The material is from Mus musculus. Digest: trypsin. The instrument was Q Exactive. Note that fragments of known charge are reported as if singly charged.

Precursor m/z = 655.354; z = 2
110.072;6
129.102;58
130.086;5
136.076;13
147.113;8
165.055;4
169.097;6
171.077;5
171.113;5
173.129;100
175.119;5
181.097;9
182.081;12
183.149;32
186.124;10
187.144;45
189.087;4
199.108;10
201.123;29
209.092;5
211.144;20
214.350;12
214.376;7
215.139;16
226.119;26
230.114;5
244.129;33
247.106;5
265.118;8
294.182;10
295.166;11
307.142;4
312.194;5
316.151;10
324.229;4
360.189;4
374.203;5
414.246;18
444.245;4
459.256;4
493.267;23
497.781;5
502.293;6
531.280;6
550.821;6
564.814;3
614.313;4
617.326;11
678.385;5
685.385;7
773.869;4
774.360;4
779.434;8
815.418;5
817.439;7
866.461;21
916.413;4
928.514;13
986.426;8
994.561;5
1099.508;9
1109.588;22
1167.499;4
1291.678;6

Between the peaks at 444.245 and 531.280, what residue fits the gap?
gap=87.035; residue=serine (S); residue mass=87.032

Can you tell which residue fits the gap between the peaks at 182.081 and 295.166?
Delta = 113.085; match: leucine or isoleucine (L/I) (residue mass 113.084).

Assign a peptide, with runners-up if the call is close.
- TVDKSTGKPTLY (confident)

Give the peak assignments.
a2 173.13
b2 201.12
y4 493.27
y10 1109.59
y8 866.46
immonium Y 136.08
y1 182.08
y2 295.17
b3 316.15
internal PTL-H2O 294.18
y7 779.43
b8 817.44
b5 531.28
internal PTL 312.19
y6 678.39
y9 994.56
internal KSTG 374.20
y9^2 497.78
b4 444.25
b6-H2O 614.31
b11^2 564.81

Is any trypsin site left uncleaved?
Count: 1. Location: after K4.

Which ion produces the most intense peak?
The signal at m/z 173.129 corresponds to a2, namely the first 2 residues (TV), charge 1+, minus CO.